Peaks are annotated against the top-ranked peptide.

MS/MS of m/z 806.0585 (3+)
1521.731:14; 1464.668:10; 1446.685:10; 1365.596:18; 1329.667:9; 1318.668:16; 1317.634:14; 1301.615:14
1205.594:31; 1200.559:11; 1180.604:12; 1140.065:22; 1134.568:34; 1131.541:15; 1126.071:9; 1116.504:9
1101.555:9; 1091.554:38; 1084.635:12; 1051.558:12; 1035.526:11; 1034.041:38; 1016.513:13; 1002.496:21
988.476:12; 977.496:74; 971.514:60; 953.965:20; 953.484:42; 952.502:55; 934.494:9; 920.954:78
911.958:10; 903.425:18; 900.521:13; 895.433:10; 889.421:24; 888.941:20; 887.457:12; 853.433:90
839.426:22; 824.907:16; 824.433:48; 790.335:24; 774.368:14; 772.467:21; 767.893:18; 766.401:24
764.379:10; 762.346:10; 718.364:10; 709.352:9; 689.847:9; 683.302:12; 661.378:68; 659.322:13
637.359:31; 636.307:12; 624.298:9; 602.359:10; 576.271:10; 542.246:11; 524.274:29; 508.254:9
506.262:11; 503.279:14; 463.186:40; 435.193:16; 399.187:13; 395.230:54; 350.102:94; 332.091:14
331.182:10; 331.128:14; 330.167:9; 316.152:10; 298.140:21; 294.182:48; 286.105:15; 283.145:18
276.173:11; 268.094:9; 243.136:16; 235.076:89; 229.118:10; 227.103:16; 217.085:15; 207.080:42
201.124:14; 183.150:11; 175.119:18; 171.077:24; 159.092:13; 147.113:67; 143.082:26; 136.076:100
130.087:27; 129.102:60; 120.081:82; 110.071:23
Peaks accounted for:
- 147.113: y1 +K
- 294.182: y2 +F
- 395.230: y3 +T
- 524.274: y4 +E
- 637.359: y5 +L
- 766.401: y6 +E
- 853.433: y7 +S
- 952.502: y8 +V
- 1051.558: y9 +V
- 1180.604: y10 +E
- 1521.731: y13 +PED
- 839.426: y14^2+ +R
- 920.954: y15^2+ +Y
- 977.496: y16^2+ +I
- 1034.041: y17^2+ +L
- 1091.554: y18^2+ +D
- 235.076: b2 +M[Oxidation]S
- 350.102: b3 +D
- 463.186: b4 +L
- 576.271: b5 +I
- 895.433: b7 +YR
- 1365.596: b11
- 683.302: b11^2+
- 1464.668: b12 +V
- 129.102: y1-18
- 130.087: y1-17
- 276.173: y2-18
- 506.262: y4-18
- 934.494: y8-18
- 911.958: y15-18^2+
- 1126.071: y19-18^2+
- 171.077: b2-64
- 286.105: b3-64
- 332.091: b3-18
- 399.187: b4-64
- 207.080: a2
- 435.193: a4
- 201.124: int(DL-28)
- 227.103: int(PE)
- 229.118: int(DL)
- 243.136: int(EL)
- 298.140: int(SDL-18)
- 316.152: int(SDL)
- 330.167: int(SEL)
- 120.081: Imm-F
- 136.076: Imm-Y
Peptide matches:
1. M[Oxidation]SDLIYRPEDEVVSELETFK	99%
Modified residues: oxidation on M1
Precursor mass error: +0.9 ppm
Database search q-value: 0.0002
Order not shown by the fragments: M1-S2, P8-D10
Likely also present: EGIHAQQKEPM[Oxidation]IGVNQELAYFYPELFR [z=4] - y1 175.119, b5 508.254, b6 636.307, y6 824.433, y8 1134.568, y9 1205.594

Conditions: The sample was sourced from Triticum aestivum. GFP-tagged wheat proteins TaRACK1B, TaSGT1 and TaHSP90 were transiently expressed in wheat protoplasts and immunoprecipitated to identify their co-purifying interacting proteins by LC-MS/MS. Each run holds the pull-down of one bait protein. Experimental condition: material: protoplasts; genotype: transient expression of TaSGT1-GFP; treatment: bait TaSGT1-GFP; time: 16 h after transfection; extract: immunoprecipitation eluate. Digestion protease: trypsin. Fragmented using HCD.